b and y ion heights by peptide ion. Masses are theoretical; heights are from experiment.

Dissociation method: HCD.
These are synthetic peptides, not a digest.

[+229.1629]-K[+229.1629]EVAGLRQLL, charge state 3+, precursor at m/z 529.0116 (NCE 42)
  [132.102,90] "y1"
  [245.186,50] "y2"
  [294.218,100] "b1++"
  [358.739,440] "b2++"
  [408.273,170] "b3++"
  [443.792,190] "b4++"
  [472.302,570] "b5++"
  [528.845,330] "b6++"
  [529.346,1000] "y4"
  [606.895,140] "b7++"
  [642.430,10] "y5"
  [699.451,70] "y6"
  [716.471,160] "b2"
  [770.488,130] "y7"
  [869.557,80] "y8"
  [943.598,20] "b5"
  [998.599,70] "y9"
  [1056.682,10] "b6"

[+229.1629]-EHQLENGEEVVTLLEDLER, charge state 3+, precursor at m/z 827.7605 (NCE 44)
  [175.119,720] "y1"
  [248.639,110] "b2++"
  [304.162,70] "y2"
  [312.669,900] "b3++"
  [359.213,510] "b1"
  [369.211,230] "b4++"
  [417.246,550] "y3"
  [433.732,270] "b5++"
  [490.754,110] "b6++"
  [496.272,1000] "b2"
  [519.264,240] "b7++"
  [532.273,160] "y4"
  [583.786,130] "b8++"
  [624.330,730] "b3"
  [648.307,120] "b9++"
  [661.315,120] "y5"
  [737.414,270] "b4"
  [774.399,250] "y6"
  [866.457,220] "b5"
  [887.483,140] "y7"
  [980.500,80] "b6"
  [988.531,330] "y8"
  [1037.521,60] "b7"
  [1087.599,230] "y9"
  [1166.564,60] "b8"
  [1186.668,100] "y10"
  [1315.710,40] "y11"
  [1501.774,50] "y13"

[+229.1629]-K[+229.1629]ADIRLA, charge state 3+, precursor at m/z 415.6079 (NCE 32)
  [203.139,30] "y2"
  [294.218,40] "b1++"
  [329.736,30] "b2++"
  [359.240,20] "y3"
  [387.250,1000] "b3++"
  [443.792,110] "b4++"
  [472.324,630] "y4"
  [587.351,10] "y5"
  [658.388,20] "y6"